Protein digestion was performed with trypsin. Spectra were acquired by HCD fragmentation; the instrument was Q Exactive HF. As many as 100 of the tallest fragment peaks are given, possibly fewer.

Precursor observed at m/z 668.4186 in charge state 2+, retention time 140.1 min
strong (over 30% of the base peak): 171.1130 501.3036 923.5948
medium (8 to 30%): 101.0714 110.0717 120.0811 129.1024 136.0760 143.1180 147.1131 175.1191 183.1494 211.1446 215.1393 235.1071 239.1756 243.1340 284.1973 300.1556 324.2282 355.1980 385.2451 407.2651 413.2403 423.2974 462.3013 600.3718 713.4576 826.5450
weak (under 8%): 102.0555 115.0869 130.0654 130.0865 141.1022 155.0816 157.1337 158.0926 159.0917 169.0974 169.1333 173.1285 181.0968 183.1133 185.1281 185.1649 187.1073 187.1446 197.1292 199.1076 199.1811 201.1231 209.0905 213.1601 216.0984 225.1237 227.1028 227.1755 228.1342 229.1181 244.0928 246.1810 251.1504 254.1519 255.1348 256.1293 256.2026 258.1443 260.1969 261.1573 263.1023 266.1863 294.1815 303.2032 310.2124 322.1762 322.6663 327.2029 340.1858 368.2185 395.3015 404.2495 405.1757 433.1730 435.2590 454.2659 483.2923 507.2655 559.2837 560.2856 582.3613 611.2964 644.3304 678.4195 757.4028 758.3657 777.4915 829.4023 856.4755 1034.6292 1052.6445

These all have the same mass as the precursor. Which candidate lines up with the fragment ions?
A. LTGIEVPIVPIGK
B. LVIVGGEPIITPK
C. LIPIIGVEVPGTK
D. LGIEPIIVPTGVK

Answer: D
Count of matched b and y ions: 3 for A, 2 for B, 4 for C and 14 for D.

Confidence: very high
Fragment ions: imm. E 102.06, y1-H2O 129.10, y1-NH3 130.09, a2 143.12, y1 147.11, internal-VP-CO 169.13, b2 171.11, internal-PT-H2O 181.10, internal-PI-CO 183.15, internal-IV-CO 185.16, internal-VP 197.13, internal-PT 199.11, internal-II-CO 199.18, internal-EP-H2O 209.09, internal-PI 211.14, internal-IV 213.16, internal-IE-CO 215.14, internal-IE-H2O 225.12, internal-EP 227.10, internal-II 227.18, internal-IE 243.13, y2 246.18, internal-PTG 256.13, a3 256.20, internal-TGV 258.14, b3-H2O 266.19, b3 284.20, internal-GIE 300.16, y3 303.20, internal-IVP 310.21, internal-IEP-H2O 322.18, internal-PII 324.23, internal-IEP 340.19, internal-VPTG 355.20, a4 385.25, y4 404.25, b4 413.24, internal-PIIV 423.30, y9(2+) 462.30, y5-H2O 483.29, y5 501.30, y6-H2O 582.36, y6 600.37, y7 713.46, y8 826.55, y9 923.59, y10-H2O 1034.63, y10 1052.64